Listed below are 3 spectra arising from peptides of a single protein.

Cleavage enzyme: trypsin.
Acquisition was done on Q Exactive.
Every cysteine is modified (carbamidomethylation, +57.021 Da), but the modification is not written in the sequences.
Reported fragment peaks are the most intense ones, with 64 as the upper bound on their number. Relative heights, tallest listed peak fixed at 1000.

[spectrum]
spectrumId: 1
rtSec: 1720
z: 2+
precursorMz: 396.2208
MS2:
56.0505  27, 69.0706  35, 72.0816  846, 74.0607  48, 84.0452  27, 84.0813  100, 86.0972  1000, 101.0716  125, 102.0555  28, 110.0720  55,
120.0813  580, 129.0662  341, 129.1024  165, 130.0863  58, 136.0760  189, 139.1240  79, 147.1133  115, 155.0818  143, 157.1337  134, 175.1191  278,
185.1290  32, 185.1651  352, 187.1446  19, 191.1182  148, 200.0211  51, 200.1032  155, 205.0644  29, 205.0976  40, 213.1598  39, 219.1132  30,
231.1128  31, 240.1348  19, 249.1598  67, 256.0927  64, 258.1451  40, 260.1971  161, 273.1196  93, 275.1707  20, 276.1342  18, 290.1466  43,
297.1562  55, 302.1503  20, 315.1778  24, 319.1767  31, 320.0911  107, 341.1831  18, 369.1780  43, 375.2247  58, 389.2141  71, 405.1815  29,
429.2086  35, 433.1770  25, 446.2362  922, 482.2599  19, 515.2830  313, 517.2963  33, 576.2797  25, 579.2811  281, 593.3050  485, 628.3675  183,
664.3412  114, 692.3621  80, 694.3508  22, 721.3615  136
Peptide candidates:
- VLGM[Oxidation]DLK	good, 95%
Labelled peaks: immonium V 72.0816, immonium K-NH3 84.0813, immonium L/I 86.0972, y(1)-H2O 129.1024, y(1)-NH3 130.0863, y(1) 147.1133, a(2) 185.1651, b(2) 213.1598, y(5)-CH4SO²⁺ 258.1451, y(2) 260.1971, y(5)²⁺ 290.1466, int GM[Oxidation]D 320.0911, y(3) 375.2247, int LGM[Oxidation]D 433.1770, y(5)-CH4SO 515.2830, y(5) 579.2811, y(6)-CH4SO 628.3675, y(6) 692.3621
Likely also present: AGAFGVDR [z=2] - b(2) 129.0662, y(1) 175.1191, b(3) 200.1032, y(3) 389.2141, y(4) 446.2362, y(5) 593.3050, y(6) 664.3412, y(7) 721.3615

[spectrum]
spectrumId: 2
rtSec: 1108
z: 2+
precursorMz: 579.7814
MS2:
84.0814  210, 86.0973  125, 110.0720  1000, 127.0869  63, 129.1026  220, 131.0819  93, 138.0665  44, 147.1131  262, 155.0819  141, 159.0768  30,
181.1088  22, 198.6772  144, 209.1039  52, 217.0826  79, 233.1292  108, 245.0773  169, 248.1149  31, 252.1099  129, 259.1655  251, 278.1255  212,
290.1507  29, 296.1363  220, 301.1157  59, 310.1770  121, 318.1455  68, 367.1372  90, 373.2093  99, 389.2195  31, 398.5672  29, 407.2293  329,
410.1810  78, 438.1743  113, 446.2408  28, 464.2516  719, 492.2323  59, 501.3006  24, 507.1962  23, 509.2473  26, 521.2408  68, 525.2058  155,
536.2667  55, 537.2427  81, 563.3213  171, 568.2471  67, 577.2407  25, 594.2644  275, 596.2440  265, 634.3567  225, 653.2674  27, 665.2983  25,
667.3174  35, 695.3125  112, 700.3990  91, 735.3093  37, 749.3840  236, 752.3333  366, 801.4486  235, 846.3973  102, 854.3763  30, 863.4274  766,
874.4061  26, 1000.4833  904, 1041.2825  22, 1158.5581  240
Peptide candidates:
- SAHNDAVGPYK	firm, 99%
Labelled peaks: immonium K-NH3 84.0814, immonium H 110.0720, int GP-CO 127.0869, y(1)-H2O 129.1026, a(2) 131.0819, y(1) 147.1131, int GP 155.0819, b(2) 159.0768, int AH-CO 181.1088, int AH 209.1039, int HN 252.1099, b(3)-H2O 278.1255, b(3) 296.1363, int NDA 301.1157, y(2) 310.1770, int GPY 318.1455, int HND 367.1372, y(3)-H2O 389.2195, y(3) 407.2293, b(4) 410.1810, int AHND 438.1743, y(4)-H2O 446.2408, y(4) 464.2516, y(9)-NH3²⁺ 492.2323, b(5)-H2O 507.1962, b(5) 525.2058, y(10)²⁺ 536.2667, y(5) 563.3213, a(6) 568.2471, b(6) 596.2440, y(6) 634.3567, a(7) 667.3174, b(7) 695.3125, b(8)-NH3 735.3093, y(7) 749.3840, b(8) 752.3333, y(8)-NH3 846.3973, y(8) 863.4274, y(9) 1000.4833, parent 1158.5581

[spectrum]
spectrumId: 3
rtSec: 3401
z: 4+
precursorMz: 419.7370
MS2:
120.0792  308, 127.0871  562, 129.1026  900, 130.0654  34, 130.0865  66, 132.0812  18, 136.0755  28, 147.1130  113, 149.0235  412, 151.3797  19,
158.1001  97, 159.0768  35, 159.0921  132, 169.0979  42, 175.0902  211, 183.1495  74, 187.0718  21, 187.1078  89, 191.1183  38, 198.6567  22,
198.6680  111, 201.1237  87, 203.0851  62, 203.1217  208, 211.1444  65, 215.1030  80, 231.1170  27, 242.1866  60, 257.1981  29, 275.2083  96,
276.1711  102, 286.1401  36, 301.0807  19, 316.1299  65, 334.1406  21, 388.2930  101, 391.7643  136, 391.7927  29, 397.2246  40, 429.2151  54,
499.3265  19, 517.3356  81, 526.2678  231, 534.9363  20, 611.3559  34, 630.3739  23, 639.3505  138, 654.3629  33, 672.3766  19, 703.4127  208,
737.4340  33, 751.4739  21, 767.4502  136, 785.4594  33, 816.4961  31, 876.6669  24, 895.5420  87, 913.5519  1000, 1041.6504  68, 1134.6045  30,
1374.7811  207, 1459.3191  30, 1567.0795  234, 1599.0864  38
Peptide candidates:
- AMVDAFKPIWELKK	firm, 99%
Labelled peaks: immonium F 120.0792, y(1)-H2O 129.1026, y(1)-NH3 130.0865, y(1) 147.1130, immonium W 159.0921, a(2) 175.0902, b(2) 203.0851, y(2)-H2O 257.1981, y(2) 275.2083, int VDA 286.1401, int DAF 334.1406, y(3) 388.2930, int PIW 397.2246, int IWE 429.2151, y(4)-H2O 499.3265, y(4) 517.3356, int PIWE 526.2678, y(10)²⁺ 630.3739, int PIWEL 639.3505, y(5) 703.4127, y(12)²⁺ 737.4340, int PIWELK 767.4502, y(6) 816.4961, y(7)-H2O 895.5420, y(7) 913.5519, y(8) 1041.6504, y(11) 1374.7811

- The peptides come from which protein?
  Glutamate dehydrogenase (gluD, A0A0B7GUB4, Treponema phagedenis).

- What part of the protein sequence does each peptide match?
  SAHNDAVGPYK (61-71), VLGMDLK (205-211), AMVDAFKPIWELKK (380-393).

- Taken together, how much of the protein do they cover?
  32 out of 421 residues (8%).